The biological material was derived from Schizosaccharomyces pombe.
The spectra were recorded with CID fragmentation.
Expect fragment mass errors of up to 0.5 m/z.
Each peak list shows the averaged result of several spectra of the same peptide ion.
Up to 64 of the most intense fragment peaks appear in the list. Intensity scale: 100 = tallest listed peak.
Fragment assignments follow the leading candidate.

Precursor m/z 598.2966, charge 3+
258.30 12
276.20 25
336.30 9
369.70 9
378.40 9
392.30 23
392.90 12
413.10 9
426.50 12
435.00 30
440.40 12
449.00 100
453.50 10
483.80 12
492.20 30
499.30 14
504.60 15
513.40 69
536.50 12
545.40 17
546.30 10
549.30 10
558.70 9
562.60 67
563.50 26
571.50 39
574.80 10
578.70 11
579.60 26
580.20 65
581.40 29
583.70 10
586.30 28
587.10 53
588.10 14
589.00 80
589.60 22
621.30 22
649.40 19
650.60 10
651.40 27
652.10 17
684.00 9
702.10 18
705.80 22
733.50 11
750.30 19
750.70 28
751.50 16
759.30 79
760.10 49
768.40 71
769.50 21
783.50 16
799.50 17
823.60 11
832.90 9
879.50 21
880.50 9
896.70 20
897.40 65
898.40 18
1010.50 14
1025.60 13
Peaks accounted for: 492.20: y4, 621.30: y5, 768.40: y6, 897.40: y7, 1010.50: y8, 562.60: y9++, 832.90: y13++, 783.50: b6, 392.30: b6++, 449.00: b7++, 1025.60: b8, 513.40: b8++, 587.10: b9++, 651.40: b10++, 435.00: b10+++, 702.10: b11++, 276.20: y2 or b2, 759.30: y12++ or b12++, 769.50: y6 isotope, 898.40: y7 isotope
Top candidate: KFHEQLLEFETDEK
Chance of being right: 0.99
Modified residues: none
Molecular formula: C81H121N19O27
Calculated mass: 1791.8679 Da
Matched intensity: 48%
Order not fixed by the main ion series: F2-Q5, D12-K14